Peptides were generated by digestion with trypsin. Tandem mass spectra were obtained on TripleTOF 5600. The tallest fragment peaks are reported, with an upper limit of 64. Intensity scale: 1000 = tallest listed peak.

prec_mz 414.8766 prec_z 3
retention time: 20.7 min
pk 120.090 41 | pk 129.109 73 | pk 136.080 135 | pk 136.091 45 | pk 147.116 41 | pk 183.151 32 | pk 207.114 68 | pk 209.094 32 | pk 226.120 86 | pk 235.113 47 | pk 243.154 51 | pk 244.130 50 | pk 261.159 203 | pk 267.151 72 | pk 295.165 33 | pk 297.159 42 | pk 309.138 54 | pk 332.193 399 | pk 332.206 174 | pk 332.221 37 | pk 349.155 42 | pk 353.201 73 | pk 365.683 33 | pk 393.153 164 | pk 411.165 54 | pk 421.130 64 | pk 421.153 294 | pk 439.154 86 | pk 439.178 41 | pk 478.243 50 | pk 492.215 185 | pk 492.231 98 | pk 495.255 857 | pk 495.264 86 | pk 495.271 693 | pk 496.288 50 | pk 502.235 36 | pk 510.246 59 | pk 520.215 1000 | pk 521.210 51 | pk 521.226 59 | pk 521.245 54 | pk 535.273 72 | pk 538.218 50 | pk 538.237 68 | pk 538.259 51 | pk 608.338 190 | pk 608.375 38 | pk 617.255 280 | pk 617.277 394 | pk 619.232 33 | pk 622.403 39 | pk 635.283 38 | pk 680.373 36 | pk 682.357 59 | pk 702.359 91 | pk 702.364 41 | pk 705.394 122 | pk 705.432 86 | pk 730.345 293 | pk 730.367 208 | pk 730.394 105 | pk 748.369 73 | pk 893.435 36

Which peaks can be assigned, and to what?
b5-H2O at 520.215, y4 at 495.255, y3 at 332.193, b6-H2O at 617.277, b4-H2O at 421.153, b7-H2O at 730.345, y2 at 261.159, y5 at 608.338, y6 at 705.394, b4 at 439.154, y6++ at 353.201, b7 at 748.369, YA-CO internal at 207.114, b5-H2O iso1 at 521.226, a4 at 411.165, b6-H2O++ at 309.138, b5-H2O iso1 at 521.210, y2-NH3 at 244.130, y4-NH3 at 478.243, b5 at 538.218, YA internal at 235.113, YAN internal at 349.155, y1 at 147.116, b6 at 635.283, b8-H2O at 893.435, b7-H2O++ at 365.683

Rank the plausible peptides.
{"EGDHVPLYANK": "very high"}

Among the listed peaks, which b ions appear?
b4, b5, b6 and b7.

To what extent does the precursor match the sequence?
That is an error of +3.1 ppm, since the calculated m/z is 414.8753.

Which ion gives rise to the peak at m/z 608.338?
You are looking at y5 at m/z 608.338, which corresponds to the last 5 residues (LYANK), charge 1+.